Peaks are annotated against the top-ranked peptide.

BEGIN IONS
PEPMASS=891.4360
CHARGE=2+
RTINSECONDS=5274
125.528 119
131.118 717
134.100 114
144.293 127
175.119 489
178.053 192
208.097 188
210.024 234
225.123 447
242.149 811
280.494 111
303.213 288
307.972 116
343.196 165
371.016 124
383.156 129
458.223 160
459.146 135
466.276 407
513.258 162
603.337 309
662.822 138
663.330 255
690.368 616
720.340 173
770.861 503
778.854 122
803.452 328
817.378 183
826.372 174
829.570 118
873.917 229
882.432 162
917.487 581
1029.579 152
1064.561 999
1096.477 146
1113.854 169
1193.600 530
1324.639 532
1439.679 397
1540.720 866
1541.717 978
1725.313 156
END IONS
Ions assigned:
175.12,y1
303.21,y2
466.28,y3
603.34,y4
690.37,y5
803.45,y6
917.49,y7
1064.56,y8
1193.60,y9
1324.64,y10
662.82,y10²⁺
1439.68,y11
720.34,y11²⁺
1540.72,y12
770.86,y12²⁺
242.15,b2
343.20,b3
458.22,b4
826.37,y13-NH3²⁺
225.12,b2-NH3
882.43,parent-H2O²⁺
1541.72,y12 iso1
Candidates, best first:
- LQTDMEFNLSHYKR (prob. 99%)
Modified residues: none | Molecular formula: C78H120N22O24S | Calculated monoisotopic mass: 1780.8567 Da | Intensity explained: 72% | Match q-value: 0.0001 | Precursor neutral mass: 1780.857 Da | Order not fixed by the main ion series: L1-Q2

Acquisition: Species listed for the study: Leishmania tarentolae and Trypanosoma cruzi cruzi. Enzyme used for proteolysis: trypsin. Mass spectrometer used: Q Exactive.